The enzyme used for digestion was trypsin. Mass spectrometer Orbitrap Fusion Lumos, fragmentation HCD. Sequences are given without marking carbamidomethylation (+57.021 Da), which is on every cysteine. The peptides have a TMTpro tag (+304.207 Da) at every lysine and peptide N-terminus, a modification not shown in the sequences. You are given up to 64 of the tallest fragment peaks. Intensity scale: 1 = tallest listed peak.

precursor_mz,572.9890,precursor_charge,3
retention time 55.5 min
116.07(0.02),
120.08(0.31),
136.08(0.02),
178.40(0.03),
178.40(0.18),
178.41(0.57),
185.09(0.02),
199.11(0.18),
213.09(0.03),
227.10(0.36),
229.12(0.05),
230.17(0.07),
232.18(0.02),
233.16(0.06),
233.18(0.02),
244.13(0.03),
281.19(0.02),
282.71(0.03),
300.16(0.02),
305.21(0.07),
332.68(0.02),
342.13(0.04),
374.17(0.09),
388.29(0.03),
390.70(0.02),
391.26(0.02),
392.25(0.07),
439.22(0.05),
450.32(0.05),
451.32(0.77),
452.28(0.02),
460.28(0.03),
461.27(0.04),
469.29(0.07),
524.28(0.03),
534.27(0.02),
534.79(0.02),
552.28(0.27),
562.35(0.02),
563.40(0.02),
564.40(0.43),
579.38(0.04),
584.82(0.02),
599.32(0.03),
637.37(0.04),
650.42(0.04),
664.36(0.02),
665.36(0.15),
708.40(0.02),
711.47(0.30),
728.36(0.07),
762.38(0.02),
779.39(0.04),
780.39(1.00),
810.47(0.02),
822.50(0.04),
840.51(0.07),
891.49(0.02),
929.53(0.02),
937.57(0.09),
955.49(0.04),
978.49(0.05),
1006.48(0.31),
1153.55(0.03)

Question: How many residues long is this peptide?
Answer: Residue count: 9.

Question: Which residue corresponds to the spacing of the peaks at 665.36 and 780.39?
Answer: Peak-to-peak difference 115.03; matches aspartate (D), residue mass 115.03.

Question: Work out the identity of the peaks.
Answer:
y1: 451.32
y2: 564.40
y2++: 282.71
y3: 711.47
y4: 840.51
y5: 937.57
y5++: 469.29
b1: 392.25
b2: 552.28
b3: 665.36
b4: 780.39
b6: 1006.48
b7: 1153.55
y4-H2O: 822.50
y5-H2O++: 460.28
b2-H2O: 534.27
b4-H2O: 762.38
a2: 524.28
a3: 637.37
a6: 978.49
internal DP-CO: 185.09
internal PE-CO: 199.11
internal DP: 213.09
internal PE: 227.10
internal LD: 229.12
internal DPE: 342.13
internal PEF: 374.17
imm(F): 120.08
tag ion: 305.21

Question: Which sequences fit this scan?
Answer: SCLDPEFLK (0.99)

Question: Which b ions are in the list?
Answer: b1, b2, b3, b4, b6 and b7.

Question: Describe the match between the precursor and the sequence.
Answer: By calculation the m/z is 572.9877, which means an error of +2.2 ppm.